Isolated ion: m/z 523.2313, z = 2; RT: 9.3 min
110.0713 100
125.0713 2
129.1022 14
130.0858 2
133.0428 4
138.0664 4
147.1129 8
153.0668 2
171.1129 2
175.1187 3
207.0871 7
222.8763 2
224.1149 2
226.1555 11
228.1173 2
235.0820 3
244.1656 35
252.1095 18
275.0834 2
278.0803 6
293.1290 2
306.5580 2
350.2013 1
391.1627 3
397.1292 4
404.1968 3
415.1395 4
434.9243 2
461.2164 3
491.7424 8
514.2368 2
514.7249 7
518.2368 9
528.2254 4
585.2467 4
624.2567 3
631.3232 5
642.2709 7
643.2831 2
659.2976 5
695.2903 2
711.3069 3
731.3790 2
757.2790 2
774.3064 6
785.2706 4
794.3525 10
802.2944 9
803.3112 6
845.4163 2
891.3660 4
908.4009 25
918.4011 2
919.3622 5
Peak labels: 147.1129: y1, 244.1656: y2, 404.1968: y3, 461.2164: y4, 518.2368: y5, 631.3232: y6, 794.3525: y7, 908.4009: y8, 252.1095: b2, 415.1395: b3, 528.2254: b4, 585.2467: b5, 293.1290: b5^2, 642.2709: b6, 802.2944: b7, 129.1022: y1-H2O, 130.0858: y1-NH3, 226.1555: y2-H2O, 891.3660: y8-NH3, 235.0820: b2-NH3, 397.1292: b3-H2O, 624.2567: b6-H2O, 785.2706: b7-NH3, 224.1149: a2, 774.3064: a7, 514.7249: parent-NH3^2, 171.1129: int. LG, 275.0834: int. GGC[Carbamidomethyl], 278.0803: int. NM[Dioxidation], 391.1627: int. NM[Dioxidation]L, 110.0713: imm H, 133.0428: imm C(cam)
Matches:
1. HNM[Dioxidation]LGGC[Carbamidomethyl]PK (0.90)
Theoretical neutral mass: 1044.4481 Da
Backbone bonds with an ion: 8 of 8
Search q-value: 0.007
Observed mass: 1044.448 Da
Order not shown by the fragments: none

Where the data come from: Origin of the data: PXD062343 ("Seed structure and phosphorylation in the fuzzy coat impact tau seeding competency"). The biological material was derived from Homo sapiens. Recorded for this sample: treatment: SAPK4 (MAPK13) kinase. Proteins were subjected to digestion with trypsin. Acquisition details: instrument Orbitrap Exploris 480, fragmentation HCD.